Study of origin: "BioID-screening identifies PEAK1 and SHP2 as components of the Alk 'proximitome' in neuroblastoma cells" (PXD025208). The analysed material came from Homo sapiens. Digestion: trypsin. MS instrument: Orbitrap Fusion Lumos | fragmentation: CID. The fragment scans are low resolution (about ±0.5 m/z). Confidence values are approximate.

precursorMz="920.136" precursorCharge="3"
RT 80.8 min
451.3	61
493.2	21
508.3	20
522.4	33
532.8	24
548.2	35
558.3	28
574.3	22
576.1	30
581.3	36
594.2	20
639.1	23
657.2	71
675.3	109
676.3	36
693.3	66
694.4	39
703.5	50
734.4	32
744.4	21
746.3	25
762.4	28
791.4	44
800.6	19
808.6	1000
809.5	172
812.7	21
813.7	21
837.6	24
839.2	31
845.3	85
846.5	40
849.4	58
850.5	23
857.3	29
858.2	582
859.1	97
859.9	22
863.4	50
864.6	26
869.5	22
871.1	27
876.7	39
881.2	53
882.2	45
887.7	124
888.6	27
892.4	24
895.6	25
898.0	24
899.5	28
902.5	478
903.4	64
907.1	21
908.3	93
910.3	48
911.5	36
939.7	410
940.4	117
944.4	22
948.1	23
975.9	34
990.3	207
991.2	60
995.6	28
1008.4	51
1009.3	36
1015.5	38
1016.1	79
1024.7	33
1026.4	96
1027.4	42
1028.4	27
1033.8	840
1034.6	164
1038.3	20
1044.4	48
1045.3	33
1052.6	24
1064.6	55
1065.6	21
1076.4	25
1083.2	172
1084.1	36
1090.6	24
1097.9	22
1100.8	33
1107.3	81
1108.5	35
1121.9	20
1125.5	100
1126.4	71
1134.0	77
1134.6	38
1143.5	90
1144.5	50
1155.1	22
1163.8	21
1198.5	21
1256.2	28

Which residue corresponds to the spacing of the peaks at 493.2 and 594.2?
Gap of 101.0 observed, consistent with residue mass 101.0 for threonine (T).

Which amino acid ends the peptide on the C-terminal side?
The residue is lysine (K).

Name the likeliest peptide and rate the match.
TFDETVSTYVPLAQQVEDFHK(tmtpro)
Assignment confidence: 0.99

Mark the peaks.
451.3 = y(1) | 808.6 = y(11)(2+) | 858.2 = y(12)(2+) | 939.7 = y(13)(2+) | 990.3 = y(14)(2+) | 1033.8 = y(15)(2+) | 1083.2 = y(16)(2+) | 493.2 = b(4) | 594.2 = b(5) | 693.3 = b(6) | 1044.4 = b(9) | 1143.5 = b(10) | 675.3 = b(6)-H2O | 1026.4 = b(9)-H2O | 676.3 = b(6)-H2O isotope | 694.4 = b(6) isotope | 1027.4 = b(9)-H2O isotope | 1045.3 = b(9) isotope | 1144.5 = b(10) isotope

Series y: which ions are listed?
y1, y11, y12, y13, y14, y15 and y16.

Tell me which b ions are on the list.
b4, b5, b6, b9 and b10.

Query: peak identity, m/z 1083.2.
The ion observed at m/z 1083.2 is y(16)(2+). It represents the last 16 residues (VSTYVPLAQQVEDFHK), charge 2+.